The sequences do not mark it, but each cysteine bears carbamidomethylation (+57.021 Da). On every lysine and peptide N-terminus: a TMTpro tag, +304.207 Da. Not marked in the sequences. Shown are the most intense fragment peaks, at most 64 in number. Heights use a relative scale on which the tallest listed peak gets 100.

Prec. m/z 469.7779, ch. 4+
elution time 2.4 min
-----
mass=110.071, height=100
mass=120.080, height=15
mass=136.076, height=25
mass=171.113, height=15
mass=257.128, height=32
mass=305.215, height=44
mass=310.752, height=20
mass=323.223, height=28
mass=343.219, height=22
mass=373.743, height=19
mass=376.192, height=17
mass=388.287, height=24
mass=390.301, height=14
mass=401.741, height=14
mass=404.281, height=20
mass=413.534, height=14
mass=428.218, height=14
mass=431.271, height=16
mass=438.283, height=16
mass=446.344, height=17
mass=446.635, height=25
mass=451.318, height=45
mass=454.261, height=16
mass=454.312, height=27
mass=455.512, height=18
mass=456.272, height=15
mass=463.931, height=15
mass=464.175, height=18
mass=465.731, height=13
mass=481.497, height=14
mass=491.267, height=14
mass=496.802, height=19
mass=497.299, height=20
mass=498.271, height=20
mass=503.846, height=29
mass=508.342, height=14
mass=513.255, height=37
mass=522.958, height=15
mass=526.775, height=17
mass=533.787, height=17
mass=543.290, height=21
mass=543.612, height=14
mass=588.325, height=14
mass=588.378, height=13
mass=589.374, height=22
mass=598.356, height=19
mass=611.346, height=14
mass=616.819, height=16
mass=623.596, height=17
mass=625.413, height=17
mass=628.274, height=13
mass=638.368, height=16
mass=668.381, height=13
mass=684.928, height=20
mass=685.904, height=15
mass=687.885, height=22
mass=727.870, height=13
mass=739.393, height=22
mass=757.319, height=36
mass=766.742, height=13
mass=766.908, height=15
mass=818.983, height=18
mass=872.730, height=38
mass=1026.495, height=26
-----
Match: KLGVIEDHSNR
Confidence in the match: 0.99
Runners-up: n/a
Calculated monoisotopic mass: 1875.0823 Da
Error: +0.1 ppm
Matched intensity: 27%
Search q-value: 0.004
Cleavage: one end was not made by the enzyme
Order taken from the database: K1-L2, S9-R11
Annotation:
110.071 immonium H
257.128 y4++
305.215 whole tag
376.192 y3
454.312 b3++
503.846 b4++
513.255 y4
628.274 y5
757.319 y6
1026.495 y9

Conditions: The origin of the sample is Homo sapiens. The sample: run type: fraction series; material: spinal cord tissue; extract: high-pH reversed-phase peptide fraction; fraction: 06. For digestion, trypsin was used. Peptides were fragmented with HCD and the spectra were recorded on Orbitrap Astral.